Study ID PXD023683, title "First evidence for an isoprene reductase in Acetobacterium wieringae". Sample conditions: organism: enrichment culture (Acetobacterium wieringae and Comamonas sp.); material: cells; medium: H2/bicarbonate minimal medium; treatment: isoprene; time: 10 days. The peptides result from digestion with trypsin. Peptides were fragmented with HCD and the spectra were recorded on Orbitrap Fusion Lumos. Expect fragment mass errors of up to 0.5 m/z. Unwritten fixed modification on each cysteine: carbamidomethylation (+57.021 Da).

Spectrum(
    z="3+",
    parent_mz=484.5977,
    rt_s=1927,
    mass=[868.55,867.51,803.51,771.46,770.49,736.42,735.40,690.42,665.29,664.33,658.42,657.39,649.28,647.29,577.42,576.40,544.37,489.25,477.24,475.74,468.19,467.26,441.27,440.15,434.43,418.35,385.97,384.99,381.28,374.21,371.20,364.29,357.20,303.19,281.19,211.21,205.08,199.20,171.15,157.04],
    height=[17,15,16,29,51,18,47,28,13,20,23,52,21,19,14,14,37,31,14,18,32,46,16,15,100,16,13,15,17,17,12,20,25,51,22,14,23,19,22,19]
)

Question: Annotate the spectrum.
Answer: a2 199.20; y2 303.19; b3 364.29; y3 418.35; b4 477.24; y4 489.25; b5 576.40; y5 649.28; b6 690.42; b7 803.51

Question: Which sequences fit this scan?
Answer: ILHIVNLCADQR, 0.99

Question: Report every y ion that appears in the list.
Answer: y2, y3, y4 and y5.

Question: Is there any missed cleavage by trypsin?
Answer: Zero.

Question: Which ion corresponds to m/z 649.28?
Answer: m/z 649.28 is assigned as y5, that is, the last 5 residues (CADQR), charge 1+.